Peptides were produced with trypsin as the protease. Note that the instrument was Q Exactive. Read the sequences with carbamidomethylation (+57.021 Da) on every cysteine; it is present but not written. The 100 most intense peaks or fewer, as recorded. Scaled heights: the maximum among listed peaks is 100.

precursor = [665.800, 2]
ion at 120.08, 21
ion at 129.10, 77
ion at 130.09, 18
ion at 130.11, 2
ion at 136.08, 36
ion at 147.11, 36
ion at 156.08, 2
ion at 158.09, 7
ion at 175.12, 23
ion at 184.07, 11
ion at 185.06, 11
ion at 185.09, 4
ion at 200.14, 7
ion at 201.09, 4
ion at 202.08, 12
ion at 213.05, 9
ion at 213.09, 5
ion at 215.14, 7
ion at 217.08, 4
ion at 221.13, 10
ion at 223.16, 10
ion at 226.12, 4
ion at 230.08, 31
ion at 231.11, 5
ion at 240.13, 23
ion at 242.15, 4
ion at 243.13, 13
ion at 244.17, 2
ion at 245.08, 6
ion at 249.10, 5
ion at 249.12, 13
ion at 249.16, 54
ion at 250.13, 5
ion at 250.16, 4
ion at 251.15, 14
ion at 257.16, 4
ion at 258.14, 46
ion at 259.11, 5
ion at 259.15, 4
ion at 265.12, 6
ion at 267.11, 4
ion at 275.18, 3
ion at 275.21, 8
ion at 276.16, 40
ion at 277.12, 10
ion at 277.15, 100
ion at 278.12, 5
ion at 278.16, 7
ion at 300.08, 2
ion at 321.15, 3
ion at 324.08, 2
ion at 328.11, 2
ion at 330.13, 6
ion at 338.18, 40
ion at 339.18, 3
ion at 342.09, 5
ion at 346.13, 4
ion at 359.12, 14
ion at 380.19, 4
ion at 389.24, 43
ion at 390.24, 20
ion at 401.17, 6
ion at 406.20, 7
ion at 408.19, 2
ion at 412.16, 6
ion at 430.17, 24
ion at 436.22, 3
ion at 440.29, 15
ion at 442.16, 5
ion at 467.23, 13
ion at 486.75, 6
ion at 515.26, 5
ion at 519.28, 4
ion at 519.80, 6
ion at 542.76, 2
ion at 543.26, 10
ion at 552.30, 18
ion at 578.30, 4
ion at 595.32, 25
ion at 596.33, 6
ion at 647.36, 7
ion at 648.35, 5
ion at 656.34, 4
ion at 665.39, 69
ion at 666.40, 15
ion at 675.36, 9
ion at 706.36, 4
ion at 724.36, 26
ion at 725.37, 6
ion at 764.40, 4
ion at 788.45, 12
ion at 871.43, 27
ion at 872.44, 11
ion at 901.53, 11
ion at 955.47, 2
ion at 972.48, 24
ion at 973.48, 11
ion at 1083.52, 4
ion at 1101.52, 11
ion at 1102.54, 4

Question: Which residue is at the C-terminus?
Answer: Arginine (R).

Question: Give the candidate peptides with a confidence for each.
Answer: NDETFEKEYR [0.99]

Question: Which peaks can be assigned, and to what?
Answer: 338.18 is y2, 136.08 is Y immonium, 230.08 is b2, 871.43 is y6, 724.36 is y5, 595.32 is y4, 972.48 is y7, 175.12 is y1, 120.08 is F immonium, 359.12 is b3, 467.23 is y3, 202.08 is a2, 872.44 is y6 isotope, 973.48 is y7 isotope, 1101.52 is y8, 213.05 is b2-17, 158.09 is y1-17, 486.75 is y7^2, 725.37 is y5 isotope, 596.33 is y4 isotope, 342.09 is b3-17, 442.16 is b4-18, 706.36 is y5-18, 1083.52 is y8-18, 346.13 is internal DET, 578.30 is y4-17, 339.18 is y2 isotope, 436.22 is y6^2, 321.15 is y2-17, 328.11 is internal DET-18

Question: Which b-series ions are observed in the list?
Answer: b2 and b3.